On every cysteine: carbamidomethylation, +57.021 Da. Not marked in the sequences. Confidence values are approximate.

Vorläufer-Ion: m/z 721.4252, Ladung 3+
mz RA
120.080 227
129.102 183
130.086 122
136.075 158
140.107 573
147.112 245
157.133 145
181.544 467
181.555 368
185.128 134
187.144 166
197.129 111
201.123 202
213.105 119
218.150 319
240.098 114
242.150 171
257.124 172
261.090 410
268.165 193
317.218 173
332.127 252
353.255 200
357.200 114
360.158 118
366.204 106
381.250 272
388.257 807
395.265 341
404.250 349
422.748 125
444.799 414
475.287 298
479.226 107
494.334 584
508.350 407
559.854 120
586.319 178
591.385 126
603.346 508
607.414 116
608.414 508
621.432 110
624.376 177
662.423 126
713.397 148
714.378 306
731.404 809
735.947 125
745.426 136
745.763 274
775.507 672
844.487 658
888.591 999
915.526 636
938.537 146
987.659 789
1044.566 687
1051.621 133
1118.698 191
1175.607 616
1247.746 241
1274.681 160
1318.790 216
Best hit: LPGIPIK[+56.0262]IVMEAIQQASVAK
Conf.: 80%
Also possible: PLGIPIK[+56.0262]IVMEAIQQASVAK [5%]
The order of two neighbouring residues is in doubt.
What each peak is (top candidate):
- 129.102: y1-H2O
- 130.086: y1-NH3
- 147.112: y1
- 157.133: internal-AI-CO
- 185.128: internal-AI
- 201.123: y2-NH3
- 218.150: y2
- 242.150: internal-IQ
- 257.124: internal-QQ
- 261.090: internal-ME
- 268.165: b3
- 317.218: y3
- 332.127: internal-MEA
- 353.255: a4
- 357.200: y7-H2O^2+
- 360.158: internal-VME
- 366.204: y7^2+
- 381.250: b4
- 388.257: b7^2+
- 395.265: internal-PIK[+56.0262]
- 404.250: y4
- 422.748: y8^2+
- 444.799: b8^2+
- 475.287: y5
- 494.334: b9^2+
- 508.350: internal-IPIK[+56.0262]
- 559.854: b10^2+
- 586.319: y6-NH3
- 591.385: b6
- 603.346: y6
- 607.414: internal-PIK[+56.0262]IV
- 624.376: b11^2+
- 662.423: internal-PGIPIK[+56.0262]
- 713.397: y7-H2O
- 714.378: y7-NH3
- 731.404: y7
- 775.507: b7
- 844.487: y8
- 888.591: b8
- 915.526: y9
- 987.659: b9
- 1044.566: y10
- 1118.698: b10
- 1175.607: y11
- 1247.746: b11
- 1274.681: y12
- 1318.790: b12

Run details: Species in the dataset: Escherichia coli and Homo sapiens. Experimental condition: strain: A549; material: cells; treatment: no fixation; dose: 1 mM labeling reagent; time: 30 min labeling; medium: Ham's F-12K with 10% FBS. The protease used was trypsin. Note that the data were acquired on Orbitrap Eclipse with HCD fragmentation.